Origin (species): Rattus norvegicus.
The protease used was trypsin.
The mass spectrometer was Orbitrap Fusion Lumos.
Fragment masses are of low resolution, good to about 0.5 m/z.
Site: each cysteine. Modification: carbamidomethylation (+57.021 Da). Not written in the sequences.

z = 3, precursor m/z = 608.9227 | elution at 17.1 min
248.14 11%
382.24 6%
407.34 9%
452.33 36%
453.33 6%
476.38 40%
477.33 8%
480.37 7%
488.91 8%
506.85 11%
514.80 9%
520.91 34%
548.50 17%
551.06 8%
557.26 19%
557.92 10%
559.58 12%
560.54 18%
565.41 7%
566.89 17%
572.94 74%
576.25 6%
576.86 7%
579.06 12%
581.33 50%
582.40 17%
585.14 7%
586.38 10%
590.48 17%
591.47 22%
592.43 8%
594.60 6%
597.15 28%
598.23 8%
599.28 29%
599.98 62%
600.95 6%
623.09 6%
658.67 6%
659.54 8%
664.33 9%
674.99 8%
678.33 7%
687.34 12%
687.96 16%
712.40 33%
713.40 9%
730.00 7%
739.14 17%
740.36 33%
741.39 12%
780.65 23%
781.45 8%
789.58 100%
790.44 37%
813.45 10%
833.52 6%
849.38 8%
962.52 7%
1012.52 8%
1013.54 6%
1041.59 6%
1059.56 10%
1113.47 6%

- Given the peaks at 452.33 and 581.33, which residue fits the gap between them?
  gap=129.00; residue=glutamate (E); residue mass=129.04

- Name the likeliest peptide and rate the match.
  SCTEGKGEYTMEYNR - secure

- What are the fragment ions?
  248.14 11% b2+
382.24 6% unknown
407.34 9% y6++
452.33 36% y3+
453.33 6% y3+ 13C
476.38 40% unknown
477.33 8% unknown
480.37 7% unknown
488.91 8% y7++
506.85 11% b9++
514.80 9% unknown
520.91 34% unknown
548.50 17% b10-H2O++
551.06 8% unknown
557.26 19% b10++
557.92 10% unknown
559.58 12% unknown
560.54 18% unknown
565.41 7% unknown
566.89 17% unknown
572.94 74% y9-H2O++
576.25 6% unknown
576.86 7% unknown
579.06 12% unknown
581.33 50% y4+
582.40 17% y4+ 13C
585.14 7% unknown
586.38 10% unknown
590.48 17% unknown
591.47 22% unknown
592.43 8% unknown
594.60 6% unknown
597.15 28% unknown
598.23 8% unknown
599.28 29% unknown
599.98 62% unknown
600.95 6% unknown
623.09 6% b11++
658.67 6% unknown
659.54 8% unknown
664.33 9% unknown
674.99 8% unknown
678.33 7% b12-H2O++
687.34 12% b12++
687.96 16% unknown
712.40 33% y5+
713.40 9% y5+ 13C
730.00 7% y12-H2O++
739.14 17% y12++
740.36 33% unknown
741.39 12% unknown
780.65 23% y13-H2O++
781.45 8% unknown
789.58 100% y13++
790.44 37% unknown
813.45 10% y6+
833.52 6% unknown
849.38 8% b8+
962.52 7% unknown
1012.52 8% b9+
1013.54 6% b9+ 13C
1041.59 6% unknown
1059.56 10% unknown
1113.47 6% b10+

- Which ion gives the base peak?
  The peak at m/z 789.58 is y13++: the last 13 residues (TEGKGEYTMEYNR), charge 2+.

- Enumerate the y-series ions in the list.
  y3, y4, y5, y6, y7, y12 and y13.

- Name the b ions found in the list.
  b2, b8, b9, b10, b11 and b12.